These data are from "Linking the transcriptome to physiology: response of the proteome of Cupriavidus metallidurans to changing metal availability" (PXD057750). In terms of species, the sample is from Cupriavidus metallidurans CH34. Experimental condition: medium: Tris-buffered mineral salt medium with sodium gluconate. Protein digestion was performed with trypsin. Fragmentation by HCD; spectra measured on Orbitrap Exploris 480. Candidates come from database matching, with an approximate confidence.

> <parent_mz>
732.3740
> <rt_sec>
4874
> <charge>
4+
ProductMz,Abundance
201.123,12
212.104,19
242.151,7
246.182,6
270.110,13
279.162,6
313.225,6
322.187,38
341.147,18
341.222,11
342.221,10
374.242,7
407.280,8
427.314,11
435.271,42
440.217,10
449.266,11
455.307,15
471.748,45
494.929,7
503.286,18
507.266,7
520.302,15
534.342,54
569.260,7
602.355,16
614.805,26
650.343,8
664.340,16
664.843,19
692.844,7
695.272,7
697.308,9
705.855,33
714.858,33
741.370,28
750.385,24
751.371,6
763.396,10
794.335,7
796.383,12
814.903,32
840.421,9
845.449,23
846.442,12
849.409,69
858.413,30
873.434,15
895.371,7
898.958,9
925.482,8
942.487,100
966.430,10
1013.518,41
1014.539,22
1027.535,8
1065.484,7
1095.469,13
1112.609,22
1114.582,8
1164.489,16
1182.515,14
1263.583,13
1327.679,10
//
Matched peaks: {"246.182": "y2", "374.242": "y3", "503.286": "y4", "602.355": "y5", "845.449": "y7", "942.487": "y8", "471.748": "y8++", "1013.518": "y9", "507.266": "y9++", "1112.609": "y10", "322.187": "b3", "435.271": "b4", "534.342": "b5", "614.805": "b11++", "1327.679": "b12", "664.340": "b12++", "714.858": "b13++", "750.385": "b14++", "814.903": "b15++", "858.413": "b16++", "705.855": "b13-H2O++", "741.370": "b14-H2O++", "849.409": "b16-H2O++", "898.958": "b17-H2O++", "407.280": "a4", "201.123": "int. VT", "212.104": "int. PN", "341.147": "int. PNE", "440.217": "int. PNEV", "569.260": "int. PNEVE", "664.843": "b12++ 13C"}
Sequences that fit: {"LAHIVPN(deam)HETDVTAESVVAPNEVEQVK": "90%"}
Chemical formula: C127H204N34O45 | Precursor error: -1.7 ppm | Matched intensity: 71% | Bonds covered: 17 of 26 | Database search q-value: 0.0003 | Taxon: Cupriavidus metallidurans | Order taken from the database: L1-H3, P6-D11, N21-E22, V26-K27